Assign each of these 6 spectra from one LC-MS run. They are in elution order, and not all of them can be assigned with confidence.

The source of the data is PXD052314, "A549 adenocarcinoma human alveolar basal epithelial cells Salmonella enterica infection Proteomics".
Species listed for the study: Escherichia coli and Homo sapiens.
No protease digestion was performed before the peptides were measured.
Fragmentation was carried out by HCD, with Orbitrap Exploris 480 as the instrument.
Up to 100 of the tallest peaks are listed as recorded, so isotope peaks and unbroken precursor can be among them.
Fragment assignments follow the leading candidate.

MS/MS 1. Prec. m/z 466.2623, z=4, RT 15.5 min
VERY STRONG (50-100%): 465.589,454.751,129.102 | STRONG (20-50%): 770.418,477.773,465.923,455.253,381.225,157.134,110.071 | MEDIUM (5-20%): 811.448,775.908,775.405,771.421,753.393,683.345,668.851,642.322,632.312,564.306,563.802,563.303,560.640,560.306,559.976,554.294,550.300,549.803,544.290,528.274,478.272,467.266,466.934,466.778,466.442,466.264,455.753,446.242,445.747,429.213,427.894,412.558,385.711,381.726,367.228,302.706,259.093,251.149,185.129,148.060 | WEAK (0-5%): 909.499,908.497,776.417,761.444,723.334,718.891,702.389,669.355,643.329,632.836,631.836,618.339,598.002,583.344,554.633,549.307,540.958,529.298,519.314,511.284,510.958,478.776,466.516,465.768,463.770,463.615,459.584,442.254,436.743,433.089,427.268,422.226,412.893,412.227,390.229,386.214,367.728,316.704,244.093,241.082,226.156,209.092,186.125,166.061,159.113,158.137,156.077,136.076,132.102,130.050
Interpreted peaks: 148.06 is y1 +E | 683.35 is y5 | 811.45 is y6 +K | 908.50 is y7 +P | 454.75 is y7^2 | 668.85 is y11^2 | 446.24 is y11^3 | 775.41 is y13^2 +NV | 559.98 is y14^3 +K | 185.13 is b2 +AI | 427.27 is b4 +KN | 477.77 is b9^2 | 130.05 is y1-18 | 259.09 is y2-18 | 445.75 is y7-18^2 | 631.84 is y10-17^2 | 157.13 is a2 | 466.26 is precursor^4 | 186.13 is int. GK | 226.16 is int. PK | 244.09 is int. QD | 251.15 is int. HL | 429.21 is int. GKQD | 519.31 is int. PKRH | 761.44 is int. PKRHLE | 110.07 is immonium H | 158.14 is a2 13C | 455.25 is y7^2 13C | 455.75 is y7^2 13C2 | 466.52 is precursor^4 13C | 478.27 is b9^2 13C | 478.78 is b9^2 13C2 | 560.31 is y14^3 13C | 560.64 is y14^3 13C2 | 669.36 is y11^2 13C | 775.91 is y13^2 13C | 909.50 is y7 13C
Call: AIKNVGKQDPKRHLEE (highly likely)
Modified residues: none; Protein: 26S proteasome non-ATPase regulatory subunit 14 (PSMD14, O00487); Residues the ladder does not order: A1-I2, G6-D9, R12-E15

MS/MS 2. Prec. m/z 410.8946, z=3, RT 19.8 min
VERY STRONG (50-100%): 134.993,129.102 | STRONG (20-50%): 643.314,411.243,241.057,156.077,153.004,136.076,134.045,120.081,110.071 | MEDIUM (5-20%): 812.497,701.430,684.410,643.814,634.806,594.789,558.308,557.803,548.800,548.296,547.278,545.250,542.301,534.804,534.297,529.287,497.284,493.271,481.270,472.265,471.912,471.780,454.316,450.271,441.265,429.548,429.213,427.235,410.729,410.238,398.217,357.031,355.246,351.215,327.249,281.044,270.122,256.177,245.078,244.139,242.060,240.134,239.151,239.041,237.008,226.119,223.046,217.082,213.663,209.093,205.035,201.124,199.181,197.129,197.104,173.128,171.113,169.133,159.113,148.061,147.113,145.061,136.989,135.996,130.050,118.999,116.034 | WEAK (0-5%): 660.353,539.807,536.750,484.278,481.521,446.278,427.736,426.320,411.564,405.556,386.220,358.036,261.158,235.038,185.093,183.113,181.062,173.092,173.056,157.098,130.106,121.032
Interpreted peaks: 134.05 is y1 +D | 547.28 is y5 | 256.18 is b2 +VR | 355.25 is b3 +V | 454.32 is b4 +V | 684.41 is b6 +TE | 812.50 is b7 +K | 450.27 is b8^2 +S | 116.03 is y1-18 | 217.08 is y2-18 | 239.15 is b2-17 | 120.08 is b2-17^2 | 441.27 is b8-18^2 | 327.25 is a3 | 426.32 is a4
Call: VRVVTEKSPTD (highly likely)
Modified residues: none; Protein: Drebrin-like protein (DBNL, Q9UJU6); Residues the ladder does not order: V1-R2, T5-E6, P9-T10

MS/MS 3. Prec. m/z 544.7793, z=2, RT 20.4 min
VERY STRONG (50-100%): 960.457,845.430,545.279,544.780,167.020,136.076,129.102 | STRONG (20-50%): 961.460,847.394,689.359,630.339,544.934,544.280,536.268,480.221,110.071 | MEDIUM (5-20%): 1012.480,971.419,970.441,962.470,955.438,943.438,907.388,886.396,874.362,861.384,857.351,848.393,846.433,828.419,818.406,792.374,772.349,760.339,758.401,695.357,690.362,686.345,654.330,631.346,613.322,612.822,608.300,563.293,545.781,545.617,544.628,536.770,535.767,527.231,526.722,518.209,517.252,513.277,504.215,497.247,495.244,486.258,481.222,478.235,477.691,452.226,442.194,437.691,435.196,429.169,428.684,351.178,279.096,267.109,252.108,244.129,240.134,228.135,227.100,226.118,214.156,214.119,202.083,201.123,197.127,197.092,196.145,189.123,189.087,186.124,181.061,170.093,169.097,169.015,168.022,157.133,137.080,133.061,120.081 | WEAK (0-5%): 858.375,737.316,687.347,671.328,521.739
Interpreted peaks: 189.12 is y2 +AV | 630.34 is y6 | 758.40 is y7 +Q | 845.43 is y8 +S | 960.46 is y9 +D | 244.13 is b2 +KD | 943.44 is y9-17 | 226.12 is b2-18 | 227.10 is b2-17 | 442.19 is b4-17 | 536.27 is precursor-17^2 | 544.78 is precursor^2 | 536.77 is precursor-17^2 13C | 545.28 is precursor^2 13C | 545.78 is precursor^2 13C2 | 631.35 is y6 13C | 846.43 is y8 13C | 961.46 is y9 13C | 962.47 is y9 13C2
Call: KDSQPRGMAV (almost certain)
Modified residues: none; Protein: Interleukin-18 (IL18, Q14116); Residues the ladder does not order: P5-M8, A9-V10

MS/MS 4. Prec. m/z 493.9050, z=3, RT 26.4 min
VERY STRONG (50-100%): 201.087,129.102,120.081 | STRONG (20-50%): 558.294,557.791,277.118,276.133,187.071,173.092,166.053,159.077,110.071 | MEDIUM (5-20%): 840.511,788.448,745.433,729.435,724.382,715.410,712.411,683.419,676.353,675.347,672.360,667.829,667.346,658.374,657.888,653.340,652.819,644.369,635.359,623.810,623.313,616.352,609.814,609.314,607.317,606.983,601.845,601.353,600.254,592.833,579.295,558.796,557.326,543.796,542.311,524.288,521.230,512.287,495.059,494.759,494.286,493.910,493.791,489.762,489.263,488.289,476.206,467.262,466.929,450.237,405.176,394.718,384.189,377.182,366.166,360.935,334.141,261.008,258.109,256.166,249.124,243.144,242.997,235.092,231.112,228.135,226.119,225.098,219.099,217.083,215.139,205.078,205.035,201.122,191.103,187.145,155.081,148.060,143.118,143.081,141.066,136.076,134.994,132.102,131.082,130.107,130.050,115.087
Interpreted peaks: -
Call: unidentified

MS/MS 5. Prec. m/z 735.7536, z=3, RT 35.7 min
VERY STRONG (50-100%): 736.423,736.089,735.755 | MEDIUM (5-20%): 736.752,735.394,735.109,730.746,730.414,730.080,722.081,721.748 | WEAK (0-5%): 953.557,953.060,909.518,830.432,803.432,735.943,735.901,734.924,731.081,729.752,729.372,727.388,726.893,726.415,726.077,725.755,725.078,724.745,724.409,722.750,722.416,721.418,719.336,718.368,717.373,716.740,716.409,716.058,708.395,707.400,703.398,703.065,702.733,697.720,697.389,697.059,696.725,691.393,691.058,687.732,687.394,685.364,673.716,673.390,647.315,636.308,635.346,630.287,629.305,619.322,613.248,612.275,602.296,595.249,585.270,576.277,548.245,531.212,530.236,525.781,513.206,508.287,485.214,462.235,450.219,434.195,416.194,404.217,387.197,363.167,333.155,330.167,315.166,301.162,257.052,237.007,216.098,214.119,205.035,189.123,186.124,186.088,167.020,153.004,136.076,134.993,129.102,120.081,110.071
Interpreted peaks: 189.12 is y2 +AV | 687.73 is y18^3 | 301.16 is b3 +SGR | 525.78 is b10^2 | 685.36 is b12^2 +YR | 186.09 is b4-17^2 | 803.43 is b14-17^2 | 729.75 is precursor-18^3 | 730.08 is precursor-17^3 | 735.76 is precursor^3 | 110.07 is immonium H | 136.08 is immonium Y | 730.41 is precursor-17^3 13C | 730.75 is precursor-17^3 13C2 | 731.08 is precursor-17^3 13C3 | 736.09 is precursor^3 13C | 736.42 is precursor^3 13C2 | 736.75 is precursor^3 13C3
Call: SGRSAHQVARYRPRAPIIAV (less likely)

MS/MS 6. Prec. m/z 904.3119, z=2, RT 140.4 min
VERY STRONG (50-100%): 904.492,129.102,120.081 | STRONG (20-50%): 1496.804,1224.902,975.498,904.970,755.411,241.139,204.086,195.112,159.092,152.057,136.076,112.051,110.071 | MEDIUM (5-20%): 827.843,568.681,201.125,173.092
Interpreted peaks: -
Call: none found